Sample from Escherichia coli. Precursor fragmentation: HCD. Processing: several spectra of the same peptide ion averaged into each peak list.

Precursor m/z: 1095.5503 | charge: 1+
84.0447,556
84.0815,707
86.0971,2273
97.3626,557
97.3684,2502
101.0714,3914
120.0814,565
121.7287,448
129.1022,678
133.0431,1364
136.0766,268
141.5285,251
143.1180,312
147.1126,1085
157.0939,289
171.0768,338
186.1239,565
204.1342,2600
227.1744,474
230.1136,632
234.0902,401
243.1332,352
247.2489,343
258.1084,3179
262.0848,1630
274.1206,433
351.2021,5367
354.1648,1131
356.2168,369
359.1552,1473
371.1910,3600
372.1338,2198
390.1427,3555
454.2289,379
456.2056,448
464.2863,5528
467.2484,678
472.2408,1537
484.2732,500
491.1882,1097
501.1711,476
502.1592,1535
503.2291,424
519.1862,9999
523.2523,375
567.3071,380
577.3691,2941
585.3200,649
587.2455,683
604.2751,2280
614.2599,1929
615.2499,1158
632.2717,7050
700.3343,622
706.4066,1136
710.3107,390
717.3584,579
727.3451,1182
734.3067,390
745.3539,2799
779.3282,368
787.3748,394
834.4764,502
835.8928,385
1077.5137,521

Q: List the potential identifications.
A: C[+57.0215]TQELLFGK
Assignment confidence: high, 99%

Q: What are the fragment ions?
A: b4 (519.1862), b5 (632.2717), y4 (464.2863), y3 (351.2021), Q immonium (101.0714), internal-QEL (371.1910), b3 (390.1427), internal-QE (258.1084), y5 (577.3691), b6 (745.3539), y2 (204.1342), a5 (604.2751), L/I immonium (86.0971), b5-18 (614.2599), b2 (262.0848), internal-TQEL (472.2408), b4-17 (502.1592), internal-TQE (359.1552), a1 (133.0431), b6-18 (727.3451), y6 (706.4066), a4 (491.1882), y1 (147.1126), K-17 immonium (84.0815), y1-18 (129.1022), internal-TQ (230.1136), a6 (717.3584), F immonium (120.0814), y2-18 (186.1239), E-18 immonium (84.0447), y7 (834.4764), internal-QELL (484.2732), b4-18 (501.1711), internal-LL (227.1744), a2 (234.0902), internal-ELL (356.2168), internal-EL (243.1332)

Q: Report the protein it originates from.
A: Aspartate aminotransferase (aspC, P00509), residues 77 to 85.

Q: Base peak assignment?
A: The signal at m/z 519.1862 is annotated b4: the first 4 residues (CTQE), charge 1+.

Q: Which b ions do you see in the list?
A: b2, b3, b4, b5 and b6.

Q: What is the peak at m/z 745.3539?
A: At m/z 745.3539 the ion is b6, which denotes the first 6 residues (CTQELL), charge 1+.